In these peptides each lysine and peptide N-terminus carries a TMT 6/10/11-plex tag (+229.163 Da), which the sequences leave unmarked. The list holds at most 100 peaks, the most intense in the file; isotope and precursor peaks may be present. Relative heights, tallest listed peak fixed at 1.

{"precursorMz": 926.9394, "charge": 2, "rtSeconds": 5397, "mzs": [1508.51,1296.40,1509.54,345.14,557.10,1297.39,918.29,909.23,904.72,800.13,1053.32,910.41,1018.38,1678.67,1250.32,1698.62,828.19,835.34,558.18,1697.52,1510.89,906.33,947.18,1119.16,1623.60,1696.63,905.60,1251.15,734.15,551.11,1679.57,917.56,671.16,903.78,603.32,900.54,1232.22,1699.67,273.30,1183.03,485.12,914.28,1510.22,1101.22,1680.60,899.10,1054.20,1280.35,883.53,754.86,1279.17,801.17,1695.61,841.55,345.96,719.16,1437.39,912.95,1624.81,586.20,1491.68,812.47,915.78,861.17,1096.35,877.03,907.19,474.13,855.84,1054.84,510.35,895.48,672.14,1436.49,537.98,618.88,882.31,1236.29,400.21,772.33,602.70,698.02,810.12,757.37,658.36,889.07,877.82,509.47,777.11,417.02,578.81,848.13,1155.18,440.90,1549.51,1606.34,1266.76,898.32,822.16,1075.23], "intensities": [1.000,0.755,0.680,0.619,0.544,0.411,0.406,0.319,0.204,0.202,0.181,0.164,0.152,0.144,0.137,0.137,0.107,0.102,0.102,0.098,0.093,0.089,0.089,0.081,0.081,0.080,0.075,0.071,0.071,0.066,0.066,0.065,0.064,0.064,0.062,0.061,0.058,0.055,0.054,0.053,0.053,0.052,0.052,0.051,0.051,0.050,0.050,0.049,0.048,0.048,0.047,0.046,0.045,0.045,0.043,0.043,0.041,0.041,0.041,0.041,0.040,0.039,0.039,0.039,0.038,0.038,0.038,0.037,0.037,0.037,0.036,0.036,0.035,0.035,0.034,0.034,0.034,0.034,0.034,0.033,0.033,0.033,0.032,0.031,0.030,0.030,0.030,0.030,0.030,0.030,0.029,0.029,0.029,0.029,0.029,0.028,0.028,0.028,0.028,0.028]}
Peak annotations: 417.02 -> y3 +IER; 603.32 -> y4 +W; 734.15 -> y5 +M; 835.34 -> y6 +T; 906.33 -> y7 +A; 1053.32 -> y8 +F; 1296.40 -> y10 +NE; 1508.51 -> y12 +PD; 345.14 -> b1 +D; 557.10 -> b3 +PD; 671.16 -> b4 +N; 800.13 -> b5 +E; 947.18 -> b6 +F; 1018.38 -> b7 +A; 1119.16 -> b8 +T; 1250.32 -> b9 +M; 1436.49 -> b10 +W; 1549.51 -> b11 +I; 1678.67 -> b12 +E; 586.20 -> y4-NH3; 772.33 -> a5; 558.18 -> b3 iso1; 672.14 -> b4 iso1; 801.17 -> b5 iso1; 907.19 -> y7 iso1; 1054.20 -> y8 iso1; 1251.15 -> b9 iso1; 1297.39 -> y10 iso1; 1509.54 -> y12 iso1; 1679.57 -> b12 iso1
Rank 1: DPDNEFATMWIER [near certain, 99%]
Modifications: only the fixed ones | Precursor error: -1.2 ppm | Matched intensity: 59% | Organism: Homo sapiens | Neutral mass: 1851.864 Da

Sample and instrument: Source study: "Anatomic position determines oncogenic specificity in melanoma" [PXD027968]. The sample is from Homo sapiens. Recorded for this sample: strain: WM3918; material: melanoma cells; genotype: CRKL overexpression; extract: anti-V5 immunoprecipitation; multiplexed groups: V5-tagged CRKL bait (6 replicates) and untagged CRKL control (5 replicates). Enzyme used for proteolysis: trypsin. Setup: Orbitrap Fusion Lumos, CID. Expect fragment mass errors of up to 0.5 m/z.